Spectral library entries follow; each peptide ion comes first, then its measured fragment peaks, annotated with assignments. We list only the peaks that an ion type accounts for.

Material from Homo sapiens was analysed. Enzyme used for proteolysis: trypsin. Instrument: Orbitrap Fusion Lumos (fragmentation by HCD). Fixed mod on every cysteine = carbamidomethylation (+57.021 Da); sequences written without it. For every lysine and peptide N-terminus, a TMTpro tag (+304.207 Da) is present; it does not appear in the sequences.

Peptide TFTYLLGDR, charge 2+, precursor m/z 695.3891
	(136.076,12) Y immonium
	(158.093,10) y1-NH3
	(175.119,100) y1
	(273.120,8) y2-NH3
	(305.215,7) whole tag
	(330.141,17) y3-NH3
	(347.168,12) y3
	(406.263,17) b1
	(443.225,12) y4-NH3
	(460.252,10) y4
	(553.332,12) b2
	(573.336,8) y5
	(636.369,10) b3-H2O
	(654.379,29) b3
	(686.384,16) precursor-H2O²⁺
	(736.399,11) y6
	(789.448,7) a4
	(799.432,7) b4-H2O
	(817.443,53) b4
	(837.447,15) y7
	(930.527,51) b5
	(984.515,29) y8
	(1043.610,17) b6
	(1215.649,26) b8
Estimated confidence: confident

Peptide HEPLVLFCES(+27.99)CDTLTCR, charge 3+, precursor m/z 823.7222
	(120.081,11) F immonium
	(175.119,7) y1
	(183.149,11) internal-PL-CO
	(211.144,9) internal-PL
	(221.640,4) b1²⁺
	(262.085,4) internal-TC
	(286.161,14) b2²⁺
	(290.080,3) internal-CE
	(305.214,5) whole tag
	(310.213,6) internal-PLV
	(334.688,73) b3²⁺
	(335.149,4) y2
	(391.230,100) b4²⁺
	(414.278,4) a1
	(436.197,12) y3
	(440.764,61) b5²⁺
	(442.274,15) b1
	(497.306,12) b6²⁺
	(543.321,4) a2
	(549.281,6) y4
	(571.316,51) b2
	(650.329,27) y5
	(753.459,6) a4
	(765.356,8) y6
	(781.453,16) b4
	(852.526,5) a5
	(880.521,21) b5
	(925.386,10) y7
	(993.605,10) b6
	(1040.413,29) y8
	(1140.675,4) b7
	(1151.444,5) y9-H2O
	(1169.454,28) y9
	(1329.486,51) y10
	(1476.554,39) y11
	(1589.639,22) y12
	(1688.704,6) y13
Estimated confidence: probable

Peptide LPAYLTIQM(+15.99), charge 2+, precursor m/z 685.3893
	(136.076,35) Y immonium
	(166.053,22) y1
	(187.144,11) internal-LT-CO
	(197.128,10) internal-LT-H2O
	(215.139,8) internal-LT
	(242.150,13) internal-IQ
	(276.101,64) y2-H2O
	(277.085,64) y2-NH3
	(294.111,32) y2
	(305.214,13) whole tag
	(332.160,9) internal-PAY
	(390.303,19) a1
	(407.196,6) y3
	(418.299,100) b1
	(445.244,5) internal-PAYL
	(558.394,5) a3
	(586.388,73) b3
	(721.456,15) a4
	(749.451,95) b4
	(834.539,5) a5
	(862.534,35) b5
	(945.571,43) b6-H2O
	(963.582,29) b6
	(1058.654,6) b7-H2O
Estimated confidence: confident

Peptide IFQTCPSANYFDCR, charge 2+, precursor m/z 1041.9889
	(175.119,6) y1
	(305.214,23) whole tag
	(318.123,7) y2-NH3
	(335.150,100) y2
	(390.304,34) a1
	(418.299,51) b1
	(433.151,4) y3-NH3
	(450.177,4) y3
	(565.367,18) b2
	(597.245,4) y4
	(693.426,14) b3
	(760.304,4) y5
	(794.474,10) b4
	(857.322,3) y6-NH3
	(874.349,3) y6
	(926.509,5) a5
	(945.391,4) y7
	(954.504,12) b5
	(1129.473,20) y9
	(1130.475,23) y9 13C
	(1289.505,13) y10
	(1390.551,10) y11
	(1501.590,4) y12-NH3
	(1518.608,5) y12
	(1665.674,13) y13
Estimated confidence: confident

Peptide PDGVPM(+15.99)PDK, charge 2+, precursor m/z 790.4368
	(245.095,4) internal-PM(+15.99)
	(305.214,10) whole tag
	(451.320,32) y1
	(489.299,2) a2
	(517.295,32) b2
	(566.348,2) y2
	(574.316,28) b3
	(645.390,47) y3-H2O
	(663.400,50) y3
	(673.384,77) b4
	(746.438,5) y4-CH4SO
	(758.437,100) precursor-CH4SO²⁺
	(770.437,4) b5
	(781.431,4) precursor-H2O²⁺
	(810.436,2) y4
	(843.490,83) y5-CH4SO
	(853.474,9) b6-CH4SO
	(889.477,3) y5-H2O
	(907.488,44) y5
	(917.473,7) b6
	(942.560,2) y6-CH4SO
	(999.580,14) y7-CH4SO
	(1063.578,8) y7
	(1065.554,7) b8-CH4SO
	(1129.552,5) b8
Estimated confidence: confident